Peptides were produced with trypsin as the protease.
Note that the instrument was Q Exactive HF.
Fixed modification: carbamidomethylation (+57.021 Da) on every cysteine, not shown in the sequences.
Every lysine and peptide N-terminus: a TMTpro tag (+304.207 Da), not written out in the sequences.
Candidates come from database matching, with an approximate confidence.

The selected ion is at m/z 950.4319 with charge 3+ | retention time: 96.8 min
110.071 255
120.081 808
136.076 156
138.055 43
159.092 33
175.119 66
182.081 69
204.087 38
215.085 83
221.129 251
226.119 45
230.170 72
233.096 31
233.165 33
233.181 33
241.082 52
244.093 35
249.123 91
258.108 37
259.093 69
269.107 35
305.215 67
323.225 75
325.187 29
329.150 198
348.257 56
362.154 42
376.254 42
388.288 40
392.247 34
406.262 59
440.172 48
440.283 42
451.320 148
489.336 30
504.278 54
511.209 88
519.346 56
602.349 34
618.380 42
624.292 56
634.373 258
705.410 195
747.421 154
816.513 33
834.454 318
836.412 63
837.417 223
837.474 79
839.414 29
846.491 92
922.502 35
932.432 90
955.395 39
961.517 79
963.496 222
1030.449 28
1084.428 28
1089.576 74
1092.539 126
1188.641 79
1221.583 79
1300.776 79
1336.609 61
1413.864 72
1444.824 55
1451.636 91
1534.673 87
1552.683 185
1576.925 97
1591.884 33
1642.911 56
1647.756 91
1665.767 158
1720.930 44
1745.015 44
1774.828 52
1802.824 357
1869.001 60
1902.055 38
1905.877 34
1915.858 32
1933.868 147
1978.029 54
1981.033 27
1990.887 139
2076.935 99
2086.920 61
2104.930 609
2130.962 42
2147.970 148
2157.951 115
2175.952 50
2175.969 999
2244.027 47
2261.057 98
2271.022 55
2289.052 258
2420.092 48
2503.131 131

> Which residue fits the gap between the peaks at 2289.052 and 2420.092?
Gap of 131.040 observed, consistent with residue mass 131.040 for methionine (M).

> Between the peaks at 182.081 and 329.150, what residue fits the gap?
Spacing 147.069 -> phenylalanine (F), residue mass 147.068.

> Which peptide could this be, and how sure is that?
TLDAEEEEDDTIHMGNAIMTFY
Confidence: 0.99

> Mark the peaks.
2175.97 -> b(17), 120.08 -> immonium F, 2104.93 -> b(16), 1802.82 -> b(13), 834.45 -> b(5), 2289.05 -> b(18), 634.37 -> b(3), 110.07 -> immonium H, 221.13 -> int(TF-CO), 963.50 -> b(6), 329.15 -> y(2), 705.41 -> b(4), 1552.68 -> b(11), 1665.77 -> b(12), 136.08 -> immonium Y, 2147.97 -> a(17), 1933.87 -> b(14), 1990.89 -> b(15), 2503.13 -> b(20)-H2O, 1092.54 -> b(7), 2157.95 -> b(17)-H2O, 2076.94 -> a(16), 2261.06 -> a(18), 1451.64 -> b(10), 1647.76 -> b(12)-H2O, 249.12 -> int(TF), 1534.67 -> b(11)-H2O, 215.09 -> int(MT-H2O), 1221.58 -> b(8), 259.09 -> int(EE), 182.08 -> y(1), 305.22 -> tag ion, 1336.61 -> b(9), 2086.92 -> b(16)-H2O, 406.26 -> b(1), 519.35 -> b(2), 2271.02 -> b(18)-H2O, 1774.83 -> a(13), 241.08 -> int(EE-H2O), 2420.09 -> b(19), 440.17 -> int(HMGN), 269.11 -> int(HM), 1905.88 -> a(14), 1915.86 -> b(14)-H2O, 233.10 -> int(MT)